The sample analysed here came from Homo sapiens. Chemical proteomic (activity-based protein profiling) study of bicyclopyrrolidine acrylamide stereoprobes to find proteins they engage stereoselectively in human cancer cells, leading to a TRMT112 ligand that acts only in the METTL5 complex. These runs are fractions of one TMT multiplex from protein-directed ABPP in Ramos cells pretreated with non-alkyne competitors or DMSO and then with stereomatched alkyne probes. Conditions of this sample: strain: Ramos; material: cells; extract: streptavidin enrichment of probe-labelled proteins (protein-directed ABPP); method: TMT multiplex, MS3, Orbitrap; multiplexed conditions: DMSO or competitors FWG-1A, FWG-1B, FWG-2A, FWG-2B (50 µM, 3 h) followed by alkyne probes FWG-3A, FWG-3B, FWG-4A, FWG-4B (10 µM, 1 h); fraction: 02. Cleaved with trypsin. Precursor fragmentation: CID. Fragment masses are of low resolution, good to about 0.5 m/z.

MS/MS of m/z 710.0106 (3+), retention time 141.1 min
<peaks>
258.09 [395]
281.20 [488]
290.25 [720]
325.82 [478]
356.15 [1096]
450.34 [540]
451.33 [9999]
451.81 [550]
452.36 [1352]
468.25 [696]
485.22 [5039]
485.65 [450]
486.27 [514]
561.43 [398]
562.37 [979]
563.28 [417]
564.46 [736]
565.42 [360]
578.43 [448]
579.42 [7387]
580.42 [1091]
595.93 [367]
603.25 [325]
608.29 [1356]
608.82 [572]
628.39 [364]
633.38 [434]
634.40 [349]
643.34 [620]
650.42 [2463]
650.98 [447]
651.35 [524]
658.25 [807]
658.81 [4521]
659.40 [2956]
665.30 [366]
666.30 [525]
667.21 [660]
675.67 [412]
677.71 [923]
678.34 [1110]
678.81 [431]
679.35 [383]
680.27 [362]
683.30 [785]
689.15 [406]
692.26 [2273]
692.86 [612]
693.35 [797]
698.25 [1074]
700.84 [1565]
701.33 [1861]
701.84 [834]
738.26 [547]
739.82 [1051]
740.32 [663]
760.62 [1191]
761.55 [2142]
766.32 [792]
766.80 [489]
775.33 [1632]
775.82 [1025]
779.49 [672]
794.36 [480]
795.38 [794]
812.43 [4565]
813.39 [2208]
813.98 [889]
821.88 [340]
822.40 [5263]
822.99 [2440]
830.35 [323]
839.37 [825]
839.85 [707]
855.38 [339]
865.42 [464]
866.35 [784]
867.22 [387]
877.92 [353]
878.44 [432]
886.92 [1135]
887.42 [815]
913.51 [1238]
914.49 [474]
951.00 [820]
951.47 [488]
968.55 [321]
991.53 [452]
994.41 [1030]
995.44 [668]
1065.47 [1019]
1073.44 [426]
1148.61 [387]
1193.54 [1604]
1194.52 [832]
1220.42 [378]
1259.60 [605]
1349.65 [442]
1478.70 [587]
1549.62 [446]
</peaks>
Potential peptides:
  NIQEPTETC[+57.0215]FEEAQK[+304.2071] [very high]
PTMs: carbamidomethylation on C9 and a TMTpro tag on K15; Molecular formula: C84[13C]7H143N21[15N]2O33S; Bond coverage: 11 of 14; From protein: Regulator of G-protein signaling 13 (RGS13, O14921); Measured neutral mass: 2127.010 Da
Identified fragments: 290.25 -> y(2)++, 356.15 -> b(3), 451.33 -> y(1), 468.25 -> b(4)-NH3, 485.22 -> b(4), 562.37 -> y(2)-NH3, 563.28 -> y(2)-NH3 13C, 579.42 -> y(2), 580.42 -> y(2) 13C, 608.29 -> y(7)++, 633.38 -> y(3)-NH3, 650.42 -> y(3), 658.81 -> y(8)++, 665.30 -> b(6)-H2O, 683.30 -> b(6), 739.82 -> b(12)++, 761.55 -> y(4)-H2O, 775.33 -> b(13)++, 779.49 -> y(4), 794.36 -> b(7)-H2O, 795.38 -> b(7)-NH3, 812.43 -> b(7), 813.39 -> b(7) 13C, 822.40 -> y(11)++, 839.37 -> b(14)++, 886.92 -> y(12)++, 913.51 -> b(8), 914.49 -> b(8) 13C, 951.00 -> y(13)++, 1073.44 -> b(9), 1349.65 -> b(11), 1478.70 -> b(12), 1549.62 -> b(13)